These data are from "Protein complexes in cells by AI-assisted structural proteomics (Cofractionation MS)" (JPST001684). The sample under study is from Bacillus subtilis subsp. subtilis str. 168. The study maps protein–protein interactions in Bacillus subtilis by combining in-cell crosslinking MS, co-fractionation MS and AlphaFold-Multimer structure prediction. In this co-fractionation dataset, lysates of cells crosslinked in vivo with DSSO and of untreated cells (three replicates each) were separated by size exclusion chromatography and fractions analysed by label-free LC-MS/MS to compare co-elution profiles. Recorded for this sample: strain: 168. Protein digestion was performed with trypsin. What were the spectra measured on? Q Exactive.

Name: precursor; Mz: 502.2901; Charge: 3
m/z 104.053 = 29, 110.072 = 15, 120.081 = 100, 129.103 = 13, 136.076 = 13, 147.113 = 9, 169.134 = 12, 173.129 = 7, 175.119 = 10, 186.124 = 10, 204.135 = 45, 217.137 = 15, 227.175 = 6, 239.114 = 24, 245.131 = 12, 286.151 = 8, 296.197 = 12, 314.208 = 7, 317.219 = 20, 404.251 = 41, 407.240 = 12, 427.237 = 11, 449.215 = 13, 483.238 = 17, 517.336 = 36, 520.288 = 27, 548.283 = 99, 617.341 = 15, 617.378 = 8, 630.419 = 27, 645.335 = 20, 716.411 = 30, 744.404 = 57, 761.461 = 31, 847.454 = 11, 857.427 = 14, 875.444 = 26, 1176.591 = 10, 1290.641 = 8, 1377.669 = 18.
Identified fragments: y1+ +K (147.113) | y2+ +G (204.135) | y3+ +I (317.219) | y4+ +S (404.251) | y5+ +L (517.336) | y6+ +L (630.419) | y7+ +M (761.461) | y11+++ (407.240) | b2+ +ER (286.151) | b3+ +Y (449.215) | b4+ +V (548.283) | b5+ +P (645.335) | b6+ +V (744.404) | b7+ +M (875.444) | y1-H2O+ (129.103) | y2-H2O+ (186.124) | b7-H2O+ (857.427) | a4+ (520.288) | a5+ (617.341) | a6+ (716.411) | a7+ (847.454) | ML-CO internal (217.137) | LL internal (227.175) | ML internal (245.131) | VPV internal (296.197) | LLS internal (314.208) | VPVM internal (427.237) | immonium M (104.053) | immonium Y (136.076)
Match: ERYVPVMLLSIGK, probability 60% or ERYVPVMLISIGK, probability 40%
Measured neutral mass: 1503.848 Da